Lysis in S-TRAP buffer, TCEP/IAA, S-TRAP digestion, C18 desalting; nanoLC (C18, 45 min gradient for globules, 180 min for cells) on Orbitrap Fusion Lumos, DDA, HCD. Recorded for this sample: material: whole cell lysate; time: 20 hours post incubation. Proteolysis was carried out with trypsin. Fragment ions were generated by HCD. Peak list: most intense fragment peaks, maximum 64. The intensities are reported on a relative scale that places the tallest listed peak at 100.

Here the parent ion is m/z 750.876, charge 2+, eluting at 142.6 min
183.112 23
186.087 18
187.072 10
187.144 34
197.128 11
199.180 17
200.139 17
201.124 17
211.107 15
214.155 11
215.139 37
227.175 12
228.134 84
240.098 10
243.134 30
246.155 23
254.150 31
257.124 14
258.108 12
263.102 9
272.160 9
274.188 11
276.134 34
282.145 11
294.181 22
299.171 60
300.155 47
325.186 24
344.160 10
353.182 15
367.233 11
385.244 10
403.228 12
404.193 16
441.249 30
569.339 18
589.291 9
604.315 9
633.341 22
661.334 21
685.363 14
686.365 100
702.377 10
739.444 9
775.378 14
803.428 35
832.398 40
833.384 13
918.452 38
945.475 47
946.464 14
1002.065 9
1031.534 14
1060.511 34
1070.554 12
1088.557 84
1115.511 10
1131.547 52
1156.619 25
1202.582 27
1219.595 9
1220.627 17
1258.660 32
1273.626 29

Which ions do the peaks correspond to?
  294.18 y2
  604.32 y4
  661.33 y5
  775.38 y6
  832.40 y7
  945.48 y8
  1131.55 y10
  1202.58 y11
  1273.63 y12
  228.13 b2
  299.17 b3
  441.25 b5
  1060.51 b11
  211.11 b2-17
  282.15 b3-17
  353.18 b4-17
  200.14 a2
  257.12 NAA internal
  258.11 AAD internal
  300.16 ADL internal

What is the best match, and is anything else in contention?
* LNAAADLGNGYFFK (confident)

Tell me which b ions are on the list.
b2, b3, b5 and b11.

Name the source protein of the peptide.
Uncharacterized protein (CT1804, Q8KBI3), residues 78 to 91.

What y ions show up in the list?
y2, y4, y5, y6, y7, y8, y10, y11 and y12.